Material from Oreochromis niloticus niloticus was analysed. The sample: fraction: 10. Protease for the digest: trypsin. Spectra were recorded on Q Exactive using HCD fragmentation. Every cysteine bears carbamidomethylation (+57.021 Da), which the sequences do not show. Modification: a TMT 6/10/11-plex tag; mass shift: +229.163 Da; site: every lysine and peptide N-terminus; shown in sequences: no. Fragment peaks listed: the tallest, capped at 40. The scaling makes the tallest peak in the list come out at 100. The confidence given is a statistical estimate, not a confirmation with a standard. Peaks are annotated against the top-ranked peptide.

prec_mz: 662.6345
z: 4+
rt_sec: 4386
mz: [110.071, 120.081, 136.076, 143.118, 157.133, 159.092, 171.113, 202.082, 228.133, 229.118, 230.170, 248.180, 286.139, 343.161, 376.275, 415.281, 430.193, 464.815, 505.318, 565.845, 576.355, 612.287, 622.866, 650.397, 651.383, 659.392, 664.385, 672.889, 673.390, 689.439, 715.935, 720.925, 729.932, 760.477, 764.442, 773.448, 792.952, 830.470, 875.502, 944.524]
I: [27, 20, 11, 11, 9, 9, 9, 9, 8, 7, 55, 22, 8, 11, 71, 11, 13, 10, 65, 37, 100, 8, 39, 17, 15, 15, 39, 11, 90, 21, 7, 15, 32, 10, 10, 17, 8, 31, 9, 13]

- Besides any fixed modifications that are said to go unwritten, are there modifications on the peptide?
  No.

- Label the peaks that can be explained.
  - 376.28: y1 +K
- 505.32: y2 +E
- 576.36: y3 +A
- 689.44: y4 +L
- 760.48: y5 +A
- 875.50: y6 +D
- 415.28: b3++ +KLE
- 464.82: b4++ +V
- 565.85: b6++ +SD
- 622.87: b7++ +N
- 673.39: b8++ +T
- 729.93: b9++ +I
- 773.45: b10++ +S
- 830.47: b12++ +GG
- 944.52: b14++ +LD
- 664.39: b8-H2O++
- 720.93: b9-H2O++
- 764.44: b10-H2O++
- 792.95: b11-H2O++
- 143.12: internal-GL-CO
- 171.11: internal-GL
- 202.08: internal-SGG
- 228.13: internal-GGL
- 229.12: internal-EV
- 286.14: internal-GLD
- 343.16: internal-GGLD
- 230.17: tag ion

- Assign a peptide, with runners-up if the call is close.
  KLEVSDNTISGGLDALAEK (near certain, 99%)